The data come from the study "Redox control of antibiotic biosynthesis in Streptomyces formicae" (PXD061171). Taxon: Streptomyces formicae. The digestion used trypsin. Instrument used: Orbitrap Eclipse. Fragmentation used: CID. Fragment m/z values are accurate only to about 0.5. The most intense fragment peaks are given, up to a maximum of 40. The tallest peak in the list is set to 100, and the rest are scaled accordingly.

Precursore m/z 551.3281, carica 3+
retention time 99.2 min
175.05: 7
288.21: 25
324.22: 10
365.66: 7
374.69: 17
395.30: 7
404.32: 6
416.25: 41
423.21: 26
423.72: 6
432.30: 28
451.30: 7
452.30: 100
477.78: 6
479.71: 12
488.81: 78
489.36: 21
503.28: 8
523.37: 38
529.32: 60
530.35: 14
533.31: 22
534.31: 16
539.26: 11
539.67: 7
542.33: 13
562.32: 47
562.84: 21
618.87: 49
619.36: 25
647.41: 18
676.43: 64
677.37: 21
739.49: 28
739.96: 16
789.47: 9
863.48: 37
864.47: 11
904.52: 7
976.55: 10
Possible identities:
- [TMTpro]-GTALTDLFLQIR - very strong, 99%
Monoisotopic mass: 1650.9629 Da; Precursor error: -0.3 ppm; Intensity explained: 66%; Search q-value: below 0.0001; Protein: Formate dehydrogenase oxidoreductase protein (KY5_1960, A0A291Q608); Position in protein: 278-289; Protein's organism: Streptomyces formicae; Precursor neutral mass: 1650.962 Da
Fragment ions: 175.05 -> y1 | 288.21 -> y2 | 416.25 -> y3 | 529.32 -> y4 | 676.43 -> y5 | 789.47 -> y6 | 395.30 -> y6++ | 904.52 -> y7 | 503.28 -> y8++ | 647.41 -> b4 | 324.22 -> b4++ | 374.69 -> b5++ | 863.48 -> b6 | 432.30 -> b6++ | 976.55 -> b7 | 488.81 -> b7++ | 562.32 -> b8++ | 618.87 -> b9++ | 739.49 -> b11++ | 423.21 -> b6-H2O++ | 479.71 -> b7-H2O++ | 530.35 -> y4 M+1 | 677.37 -> y5 M+1 | 864.47 -> b6 M+1